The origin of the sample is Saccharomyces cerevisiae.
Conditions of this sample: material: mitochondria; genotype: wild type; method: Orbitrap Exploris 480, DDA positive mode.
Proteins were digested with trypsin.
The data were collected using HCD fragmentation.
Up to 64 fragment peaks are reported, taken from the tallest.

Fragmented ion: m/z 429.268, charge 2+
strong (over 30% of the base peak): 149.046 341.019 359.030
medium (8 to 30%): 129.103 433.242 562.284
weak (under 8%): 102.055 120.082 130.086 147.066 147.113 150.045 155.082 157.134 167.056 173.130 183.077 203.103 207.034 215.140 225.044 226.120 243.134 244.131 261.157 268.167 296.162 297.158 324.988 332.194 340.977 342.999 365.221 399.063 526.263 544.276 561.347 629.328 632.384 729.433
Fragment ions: y1 at 147.113, y5 at 561.347, y6 at 632.384, y7 at 729.433, y7^2+ at 365.221, y1-H2O at 129.103, y1-NH3 at 130.086, immonium F at 120.082
Sequences that fit:
1) KPAGPFIK: probable
Modifications: none; Molecular formula: C42H68N10O9; Matched intensity: 8%; Bonds covered: 4 of 7; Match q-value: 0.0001; Source protein: ARS-binding factor 2, mitochondrial (ABF2, Q02486); Position in protein: 118-125; Protein's organism: Saccharomyces cerevisiae; Order not shown by the fragments: G4-I7